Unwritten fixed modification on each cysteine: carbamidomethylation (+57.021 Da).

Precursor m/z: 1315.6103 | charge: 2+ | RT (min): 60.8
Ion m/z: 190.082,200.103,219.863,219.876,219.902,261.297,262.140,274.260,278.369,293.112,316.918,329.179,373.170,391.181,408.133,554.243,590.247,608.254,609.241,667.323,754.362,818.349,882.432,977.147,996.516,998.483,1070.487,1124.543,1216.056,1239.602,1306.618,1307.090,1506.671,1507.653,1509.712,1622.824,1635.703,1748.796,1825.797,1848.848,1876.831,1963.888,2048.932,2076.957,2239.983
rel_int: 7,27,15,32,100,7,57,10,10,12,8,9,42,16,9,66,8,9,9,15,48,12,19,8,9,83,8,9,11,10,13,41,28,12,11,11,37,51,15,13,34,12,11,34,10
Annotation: 200.103 is b2, 262.140 is y2, 293.112 is int. YE, 329.179 is int. IQS, 373.170 is y3-H2O, 391.181 is y3, 554.243 is y4, 667.323 is y5, 754.362 is y6, 818.349 is b13++, 882.432 is y7, 1124.543 is y9, 1216.056 is y19++, 1306.618 is parent-H2O++, 1307.090 is parent-NH3++, 1506.671 is b12, 1509.712 is y12, 1622.824 is y13, 1635.703 is b13, 1748.796 is b14, 1848.848 is a15, 1876.831 is b15, 1963.888 is b16, 2076.957 is b17
Call: AQYEEQMQINRDEIQSLYEDK
Certainty: confident, 99%
Backbone bonds with an ion: 11 of 20; Protein match: Lamin Dm0 (Lam, P08928); Organism: Drosophila melanogaster; Residues the ladder does not order: A1-Q2, Y3-Q8, N10-D12, D20-K21

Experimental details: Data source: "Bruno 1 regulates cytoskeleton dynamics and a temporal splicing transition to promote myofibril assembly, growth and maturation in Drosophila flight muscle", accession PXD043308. The sample is from Drosophila melanogaster. Recorded for this sample: material: flight muscle. Digestion of the proteins employed trypsin. Acquired on Q Exactive HF with HCD.